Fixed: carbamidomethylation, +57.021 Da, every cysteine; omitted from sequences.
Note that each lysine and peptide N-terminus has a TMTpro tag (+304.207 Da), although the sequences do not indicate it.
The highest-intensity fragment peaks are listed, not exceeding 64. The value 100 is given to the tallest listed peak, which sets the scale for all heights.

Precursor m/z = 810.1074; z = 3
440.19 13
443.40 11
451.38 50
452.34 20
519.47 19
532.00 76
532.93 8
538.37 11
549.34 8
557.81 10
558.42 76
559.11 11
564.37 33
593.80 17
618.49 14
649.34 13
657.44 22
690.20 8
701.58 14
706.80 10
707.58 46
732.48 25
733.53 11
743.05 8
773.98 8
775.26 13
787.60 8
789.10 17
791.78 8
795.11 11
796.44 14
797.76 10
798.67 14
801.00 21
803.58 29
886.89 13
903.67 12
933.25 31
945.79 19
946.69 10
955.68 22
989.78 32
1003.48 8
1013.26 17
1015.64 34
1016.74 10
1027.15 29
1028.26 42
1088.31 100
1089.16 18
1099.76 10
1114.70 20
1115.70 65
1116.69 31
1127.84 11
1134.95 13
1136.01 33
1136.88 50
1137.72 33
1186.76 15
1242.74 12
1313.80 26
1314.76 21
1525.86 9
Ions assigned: 451.38: y1; 452.34: y1 13C; 519.47: b2; 557.81: b8 2+; 564.37: y2; 618.49: b3; 657.44: b10 2+; 701.58: y3; 707.58: y9 2+; 732.48: b4; 733.53: b4 13C; 803.58: b5; 903.67: y4; 933.25: b14 2+; 955.68: y14 2+; 989.78: b15 2+; 1013.26: y15 2+; 1015.64: b7; 1016.74: b7 13C; 1114.70: b8; 1115.70: y6; 1116.69: y6 13C; 1186.76: y7; 1242.74: b9; 1313.80: b10; 1525.86: b12
Putative peptide: VDVNAPDVQAPDW(ox)HLK [fairly confident]
Formula: C97[13C]14H172N24[15N]4O32
Mass error: -1.6 ppm
Intensity explained: 44%
Bonds covered: 13 of 15
Source protein: Neuroblast differentiation-associated protein AHNAK (AHNAK, Q09666)
Location: 2494-2509
Neutral mass: 2427.300 Da
Order not fixed by the main ion series: P6-D7, P11-D12

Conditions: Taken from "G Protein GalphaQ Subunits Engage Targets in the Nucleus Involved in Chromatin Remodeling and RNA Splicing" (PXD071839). Source organism: Homo sapiens. Digestion of the proteins employed trypsin. Data were collected with CID fragmentation on Orbitrap Fusion. Fragment tolerance: 0.5 m/z.